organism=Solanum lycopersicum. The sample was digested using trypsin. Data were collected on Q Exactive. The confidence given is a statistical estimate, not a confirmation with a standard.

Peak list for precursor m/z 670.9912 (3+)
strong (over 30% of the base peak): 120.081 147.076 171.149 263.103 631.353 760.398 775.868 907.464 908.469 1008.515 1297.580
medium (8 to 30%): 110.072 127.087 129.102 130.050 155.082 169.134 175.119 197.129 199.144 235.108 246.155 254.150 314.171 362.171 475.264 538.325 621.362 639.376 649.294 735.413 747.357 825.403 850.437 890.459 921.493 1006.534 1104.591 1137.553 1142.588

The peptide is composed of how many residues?
18 amino acid residues.

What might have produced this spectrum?
FDVVGPVC[Carbamidomethyl]ESADFLGKDR
Conf.: firm, 99%

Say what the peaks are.
120.081 imm(F), 127.087 int GP-CO, 155.082 int GP, 171.149 int VV-CO, 175.119 y1, 199.144 int VV, 235.108 a2, 254.150 int VGP, 263.103 b2, 314.171 int DVV, 362.171 b3, 475.264 y4, 649.294 y11²⁺, 735.413 y6, 747.357 y13²⁺, 775.868 y14²⁺, 825.403 y15²⁺, 850.437 y7, 921.493 y8, 1008.515 y9, 1137.553 y10, 1297.580 y11
Probable co-eluting peptide: VPVLETPDGPVFESNAIAR, 3+, precursor 671.02. Ions: 197.129 b2, 246.155 y2, 538.325 b5, 631.353 y6, 639.376 b6, 760.398 y7, 907.464 y8, 908.469 b9, 1006.534 y9, 1104.591 b11